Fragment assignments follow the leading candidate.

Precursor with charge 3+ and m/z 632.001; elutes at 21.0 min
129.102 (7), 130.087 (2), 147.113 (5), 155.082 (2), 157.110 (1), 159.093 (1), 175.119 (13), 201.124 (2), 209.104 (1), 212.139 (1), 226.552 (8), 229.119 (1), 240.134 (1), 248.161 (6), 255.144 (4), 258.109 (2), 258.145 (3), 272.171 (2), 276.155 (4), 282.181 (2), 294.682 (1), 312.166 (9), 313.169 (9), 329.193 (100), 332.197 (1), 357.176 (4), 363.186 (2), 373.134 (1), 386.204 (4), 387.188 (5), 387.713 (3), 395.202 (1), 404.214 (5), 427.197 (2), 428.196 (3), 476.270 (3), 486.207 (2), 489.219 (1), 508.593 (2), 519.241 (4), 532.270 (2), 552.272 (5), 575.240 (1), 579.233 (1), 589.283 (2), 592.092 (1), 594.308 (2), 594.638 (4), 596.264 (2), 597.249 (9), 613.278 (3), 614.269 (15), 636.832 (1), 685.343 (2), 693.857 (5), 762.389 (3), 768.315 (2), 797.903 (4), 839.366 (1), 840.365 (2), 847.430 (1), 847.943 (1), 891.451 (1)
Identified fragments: 175.119 is y1 | 294.682 is y4^2+ | 387.713 is y6^2+ | 636.832 is y11^2+ | 693.857 is y12^2+ | 762.389 is y13^2+ | 797.903 is y14^2+ | 532.270 is y14^3+ | 847.430 is y15^2+ | 594.308 is y16^3+ | 201.124 is b2 | 157.110 is y1-H2O | 685.343 is y12-NH3^2+ | 282.181 is b3-H2O | 552.272 is b11-NH3^2+ | 594.638 is y16^3+ M+1
Candidate sequences:
  ISVAHNGNIVDADEKRR (fairly confident, 90%)
Calculated mass: 1892.9817 Da
Explained intensity: 17%
Bonds covered: 9 of 16
Protein: Amidophosphoribosyltransferase (purF, H9UES0)
Protein positions: 90-106
Protein's organism: Fervidobacterium pennivorans
Observed mass: 1892.981 Da

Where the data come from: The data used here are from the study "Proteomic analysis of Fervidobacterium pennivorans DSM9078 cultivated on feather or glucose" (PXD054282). Sample from Fervidobacterium pennivorans DSM 9078. Sample conditions: strain: DSM 9078; genome: CP003260. Protease for the digest: trypsin. Note that the instrument was Orbitrap Exploris 480.